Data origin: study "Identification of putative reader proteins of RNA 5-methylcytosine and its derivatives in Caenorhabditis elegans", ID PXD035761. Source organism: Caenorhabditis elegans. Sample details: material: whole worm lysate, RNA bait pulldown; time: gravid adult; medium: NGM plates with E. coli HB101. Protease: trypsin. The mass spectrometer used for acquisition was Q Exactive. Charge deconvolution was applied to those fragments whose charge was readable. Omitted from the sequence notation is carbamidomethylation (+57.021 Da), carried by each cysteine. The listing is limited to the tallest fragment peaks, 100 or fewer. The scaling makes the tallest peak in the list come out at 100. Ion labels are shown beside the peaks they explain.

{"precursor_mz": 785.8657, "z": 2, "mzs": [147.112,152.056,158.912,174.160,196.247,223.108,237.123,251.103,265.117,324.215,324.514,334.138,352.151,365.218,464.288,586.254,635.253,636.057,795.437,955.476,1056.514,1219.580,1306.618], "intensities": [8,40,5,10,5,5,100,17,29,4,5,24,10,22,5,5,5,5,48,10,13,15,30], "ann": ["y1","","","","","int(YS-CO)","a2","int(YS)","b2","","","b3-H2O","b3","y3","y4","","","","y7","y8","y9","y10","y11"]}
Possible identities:
1) TYSYTCPSFVFAK, firm, 99%
Modified residues: only the fixed ones
Molecular formula: C74H103N15O21S
Monoisotopic mass: 1569.7174 Da
Precursor error: -0.3 ppm
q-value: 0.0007
Protein: Pseudouridylate synthase 1 homolog (pus-1, Q9XXN0)
Location: 151-163
Taxon: Caenorhabditis elegans
Order taken from the database: T1-Y2, P7-F9, F11-A12